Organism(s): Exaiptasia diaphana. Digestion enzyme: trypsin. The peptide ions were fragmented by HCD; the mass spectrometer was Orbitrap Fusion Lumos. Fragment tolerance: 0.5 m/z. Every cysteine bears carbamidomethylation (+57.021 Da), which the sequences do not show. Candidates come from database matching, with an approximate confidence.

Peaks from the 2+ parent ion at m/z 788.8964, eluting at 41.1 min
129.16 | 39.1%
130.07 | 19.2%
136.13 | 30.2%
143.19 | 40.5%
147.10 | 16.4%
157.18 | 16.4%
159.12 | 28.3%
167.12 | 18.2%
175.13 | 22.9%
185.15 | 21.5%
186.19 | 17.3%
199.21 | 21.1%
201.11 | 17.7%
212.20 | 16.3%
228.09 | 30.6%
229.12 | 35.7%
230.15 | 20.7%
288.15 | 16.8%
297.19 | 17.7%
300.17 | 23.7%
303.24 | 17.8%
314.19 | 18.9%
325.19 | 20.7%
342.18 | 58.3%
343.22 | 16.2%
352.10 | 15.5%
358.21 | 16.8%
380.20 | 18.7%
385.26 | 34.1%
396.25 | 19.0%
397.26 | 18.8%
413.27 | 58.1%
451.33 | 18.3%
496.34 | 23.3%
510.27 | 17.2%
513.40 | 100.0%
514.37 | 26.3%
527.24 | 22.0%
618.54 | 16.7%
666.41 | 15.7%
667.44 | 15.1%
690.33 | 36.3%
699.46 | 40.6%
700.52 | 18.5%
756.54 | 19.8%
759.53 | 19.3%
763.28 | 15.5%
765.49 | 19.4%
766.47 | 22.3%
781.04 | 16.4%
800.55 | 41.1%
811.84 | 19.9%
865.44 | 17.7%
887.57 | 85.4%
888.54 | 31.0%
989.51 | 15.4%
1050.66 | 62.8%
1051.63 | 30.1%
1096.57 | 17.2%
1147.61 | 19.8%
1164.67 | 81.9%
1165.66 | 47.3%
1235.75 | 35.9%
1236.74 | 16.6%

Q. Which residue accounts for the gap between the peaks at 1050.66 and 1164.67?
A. The residue matching the gap of 114.01 is asparagine (N), residue mass 114.04.

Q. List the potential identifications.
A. [Acetyl]-ANNANYSTWPIRK
Confidence in the match: firm, 99%

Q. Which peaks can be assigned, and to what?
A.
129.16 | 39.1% y1-H2O
130.07 | 19.2% ?
136.13 | 30.2% Y immonium
143.19 | 40.5% ?
147.10 | 16.4% y1
157.18 | 16.4% ?
159.12 | 28.3% W immonium
167.12 | 18.2% ?
175.13 | 22.9% ?
185.15 | 21.5% ?
186.19 | 17.3% ?
199.21 | 21.1% ?
201.11 | 17.7% ?
212.20 | 16.3% ?
228.09 | 30.6% b2
229.12 | 35.7% ?
230.15 | 20.7% ?
288.15 | 16.8% ?
297.19 | 17.7% ?
300.17 | 23.7% ?
303.24 | 17.8% y2
314.19 | 18.9% a3
325.19 | 20.7% b3-NH3
342.18 | 58.3% b3
343.22 | 16.2% ?
352.10 | 15.5% ?
358.21 | 16.8% ?
380.20 | 18.7% ?
385.26 | 34.1% a4
396.25 | 19.0% b4-NH3
397.26 | 18.8% ?
413.27 | 58.1% b4
451.33 | 18.3% ?
496.34 | 23.3% y4-NH3
510.27 | 17.2% b5-NH3
513.40 | 100.0% y4
514.37 | 26.3% y4 isotope
527.24 | 22.0% b5
618.54 | 16.7% y10++
666.41 | 15.7% ?
667.44 | 15.1% ?
690.33 | 36.3% b6
699.46 | 40.6% y5
700.52 | 18.5% y5 isotope
756.54 | 19.8% ?
759.53 | 19.3% ?
763.28 | 15.5% ?
765.49 | 19.4% ?
766.47 | 22.3% ?
781.04 | 16.4% ?
800.55 | 41.1% y6
811.84 | 19.9% ?
865.44 | 17.7% ?
887.57 | 85.4% y7
888.54 | 31.0% y7 isotope
989.51 | 15.4% ?
1050.66 | 62.8% y8
1051.63 | 30.1% y8 isotope
1096.57 | 17.2% ?
1147.61 | 19.8% y9-NH3
1164.67 | 81.9% y9
1165.66 | 47.3% y9 isotope
1235.75 | 35.9% y10
1236.74 | 16.6% y10 isotope

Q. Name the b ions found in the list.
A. b2, b3, b4, b5 and b6.